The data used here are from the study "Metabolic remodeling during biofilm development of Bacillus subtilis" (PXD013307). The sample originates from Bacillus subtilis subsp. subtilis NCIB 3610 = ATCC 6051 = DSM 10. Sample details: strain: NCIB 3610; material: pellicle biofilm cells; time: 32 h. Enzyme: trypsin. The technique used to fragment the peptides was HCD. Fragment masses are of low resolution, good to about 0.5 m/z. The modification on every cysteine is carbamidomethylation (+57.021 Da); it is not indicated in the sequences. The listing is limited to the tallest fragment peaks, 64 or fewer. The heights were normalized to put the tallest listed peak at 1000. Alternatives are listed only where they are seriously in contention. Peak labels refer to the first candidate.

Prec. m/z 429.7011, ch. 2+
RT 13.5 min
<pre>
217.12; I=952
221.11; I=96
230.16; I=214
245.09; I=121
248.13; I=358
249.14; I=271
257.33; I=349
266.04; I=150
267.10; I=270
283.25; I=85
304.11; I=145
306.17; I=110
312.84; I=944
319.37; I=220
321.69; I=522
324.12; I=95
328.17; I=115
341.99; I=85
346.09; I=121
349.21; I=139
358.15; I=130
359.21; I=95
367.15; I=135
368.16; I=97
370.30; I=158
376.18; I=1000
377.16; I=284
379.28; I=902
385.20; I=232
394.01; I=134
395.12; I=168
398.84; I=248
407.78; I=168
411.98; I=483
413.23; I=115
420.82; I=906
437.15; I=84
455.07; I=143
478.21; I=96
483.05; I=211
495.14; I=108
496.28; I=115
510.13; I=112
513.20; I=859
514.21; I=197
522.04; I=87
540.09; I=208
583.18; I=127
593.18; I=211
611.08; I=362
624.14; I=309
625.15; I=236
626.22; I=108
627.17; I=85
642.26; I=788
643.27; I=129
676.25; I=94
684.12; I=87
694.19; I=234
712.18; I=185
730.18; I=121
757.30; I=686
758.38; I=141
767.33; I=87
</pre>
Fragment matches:
- 248.13: y2
- 376.18: y4
- 513.20: y5
- 257.33: y5^2
- 642.26: y6
- 321.69: y6^2
- 757.30: y7
- 379.28: y7^2
- 217.12: b2
- 346.09: b3
- 483.05: b4
- 540.09: b5
- 611.08: b6
- 712.18: b7
- 230.16: y2-H2O
- 358.15: y4-H2O
- 328.17: b3-H2O
- 593.18: b6-H2O
- 694.19: b7-H2O
- 420.82: precursor-H2O^2
- 377.16: y4 iso1
- 514.21: y5 iso1
- 643.27: y6 iso1
- 758.38: y7 iso1
Suggested sequence: TDEHGATK
Reliability: 99%
Runners-up: n/a
Modified residues: none
Chemical formula: C34H55N11O15
Error: -0.3 ppm
Share of listed intensity explained: 60%
Backbone bonds with an ion: 7 of 7
Stretches of unproven order: none